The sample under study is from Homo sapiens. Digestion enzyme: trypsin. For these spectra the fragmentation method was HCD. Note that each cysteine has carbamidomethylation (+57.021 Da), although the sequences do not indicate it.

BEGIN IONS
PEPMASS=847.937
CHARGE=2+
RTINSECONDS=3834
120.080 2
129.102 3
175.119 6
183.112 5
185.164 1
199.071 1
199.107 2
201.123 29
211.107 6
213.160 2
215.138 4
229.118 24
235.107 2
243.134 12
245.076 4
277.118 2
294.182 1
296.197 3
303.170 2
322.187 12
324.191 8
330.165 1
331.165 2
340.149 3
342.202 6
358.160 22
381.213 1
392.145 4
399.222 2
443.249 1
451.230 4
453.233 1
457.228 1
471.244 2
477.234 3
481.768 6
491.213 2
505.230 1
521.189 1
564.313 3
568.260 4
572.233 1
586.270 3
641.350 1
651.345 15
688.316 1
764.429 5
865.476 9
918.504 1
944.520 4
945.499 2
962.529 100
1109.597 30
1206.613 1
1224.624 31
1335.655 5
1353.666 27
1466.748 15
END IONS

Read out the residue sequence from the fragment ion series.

The uncharged mass of the precursor at m/z 847.937 (2+) is 1693.859 Da.

y-ion ladder, read starting at the C-terminus, from H2O plus a proton (19.018):
y1 175.119: +156.101 = R
y2 322.187: +147.068 = F
y3 451.230: +129.043 = E
y4 564.313: +113.083 = L/I
y5 651.345: +87.032 = S
y6 764.429: +113.084 = L/I
y7 865.476: +101.047 = T
y8 962.529: +97.053 = P
y9 1109.597: +147.068 = F
y10 1224.624: +115.027 = D
y11 1353.666: +129.042 = E
y12 1466.748: +113.082 = L/I
How far from the last y ion to MH+? 228.12 = a gap that fits D + L/I, or E + V (order open)

Starting from a proton (1.007), the b series reads from the N-terminus:
b2 229.118: +228.111 = a gap that fits D + L/I, or E + V, or M + P (order open)
b3 342.202: +113.084 = L/I
b4 471.244: +129.042 = E
b5 586.270: +115.026 = D

These singly charged ions give only part of the sequence: {228.111}LEDFPTLSLEFR. L stands for leucine or isoleucine, which have the same mass.

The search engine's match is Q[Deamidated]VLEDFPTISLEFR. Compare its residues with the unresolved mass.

Q[Deamidated]V weighs 228.111, for the gap of 228.111.
Peptide mass: 1693.856 Da (calculated).

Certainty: 99%
Fragment annotation:
- y1, 175.119
- y2, 322.187
- y3, 451.230
- y4, 564.313
- y5, 651.345
- y6, 764.429
- y7, 865.476
- y8, 962.529
- y8^2, 481.768
- y9, 1109.597
- y10, 1224.624
- y11, 1353.666
- y12, 1466.748
- b2, 229.118
- b3, 342.202
- b4, 471.244
- b5, 586.270
- y8-H2O, 944.520
- y8-NH3, 945.499
- y10-H2O, 1206.613
- y11-H2O, 1335.655
- b2-H2O, 211.107
- b3-H2O, 324.191
- b4-H2O, 453.233
- b5-H2O, 568.260
- a2, 201.123
- a4, 443.249
- int VL-CO, 185.164
- int PT, 199.107
- int VL, 213.160
- int TI, 215.138
- int LE, 243.134
- int ED, 245.076
- int EF, 277.118
- int SLE, 330.165
- int LED-H2O, 340.149
- int LED, 358.160
- int EDF, 392.145
- int PTIS, 399.222
- int VLED, 457.228
- int SLEF, 477.234
- int LEDF, 505.230
- int PTISLE, 641.350
- imm. F, 120.080